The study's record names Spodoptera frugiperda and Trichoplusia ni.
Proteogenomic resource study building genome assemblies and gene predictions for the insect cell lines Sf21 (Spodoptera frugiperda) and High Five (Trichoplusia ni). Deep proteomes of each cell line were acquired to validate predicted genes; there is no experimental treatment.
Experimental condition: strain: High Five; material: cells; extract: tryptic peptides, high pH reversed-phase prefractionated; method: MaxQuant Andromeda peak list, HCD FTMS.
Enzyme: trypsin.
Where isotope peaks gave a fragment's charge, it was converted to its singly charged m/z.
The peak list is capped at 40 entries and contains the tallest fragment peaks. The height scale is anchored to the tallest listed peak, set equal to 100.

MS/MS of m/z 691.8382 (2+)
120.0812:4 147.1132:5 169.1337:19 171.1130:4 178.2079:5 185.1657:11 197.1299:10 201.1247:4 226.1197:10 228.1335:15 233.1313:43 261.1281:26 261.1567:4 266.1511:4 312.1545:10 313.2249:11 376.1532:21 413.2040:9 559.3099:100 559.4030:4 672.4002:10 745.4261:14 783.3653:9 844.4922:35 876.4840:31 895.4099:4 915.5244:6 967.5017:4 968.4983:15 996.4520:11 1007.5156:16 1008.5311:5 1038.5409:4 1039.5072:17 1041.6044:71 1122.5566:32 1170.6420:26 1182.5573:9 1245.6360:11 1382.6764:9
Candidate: M[Oxidation]LDMGFIPSVEK [very strong]
Formula: C61H99N13O19S2 | Explained intensity: 50% | Bond coverage: 6 of 11 | Precursor neutral mass: 1381.662 Da
Assigned peaks: 147.1132 is y1 | 559.3099 is y5 | 672.4002 is y6 | 876.4840 is y8 | 1007.5156 is y9 | 1122.5566 is y10 | 261.1281 is b2 | 376.1532 is b3 | 197.1299 is b2-64 | 312.1545 is b3-64 | 233.1313 is a2 | 1382.6764 is precursor | 413.2040 is int PSVE | 120.0812 is F immonium